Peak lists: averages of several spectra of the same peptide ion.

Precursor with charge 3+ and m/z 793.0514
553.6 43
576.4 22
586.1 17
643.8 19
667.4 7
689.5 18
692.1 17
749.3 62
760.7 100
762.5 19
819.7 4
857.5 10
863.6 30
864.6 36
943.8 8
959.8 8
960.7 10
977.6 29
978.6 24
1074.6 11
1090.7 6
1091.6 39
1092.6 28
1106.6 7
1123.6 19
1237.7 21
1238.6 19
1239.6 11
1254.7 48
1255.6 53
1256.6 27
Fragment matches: 760.7 is parent-H3PO4^3+; 1254.7 is y11; 1091.6 is y10; 863.6 is y8; 977.6 is y9; 1092.6 is y10 13C; 576.4 is y5; 1237.7 is y11-NH3; 1123.6 is b9; 1238.6 is y11-NH3 13C; 643.8 is b10^2+; 689.5 is y6; 692.1 is b11-H2O^2+; 1074.6 is y10-NH3; 667.4 is b5; 1106.6 is b9-NH3
What it could be:
* KKNS(ph)EQNTIYNNSSITNTIK (65%)
* KKNSEQNT(ph)IYNNSSITNTIK (20%)
Same sequence; the site is what is uncertain.

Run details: Origin (species): Plasmodium falciparum. The fragments were produced by CID. Low-resolution MS/MS; allow 0.5 m/z on fragment masses.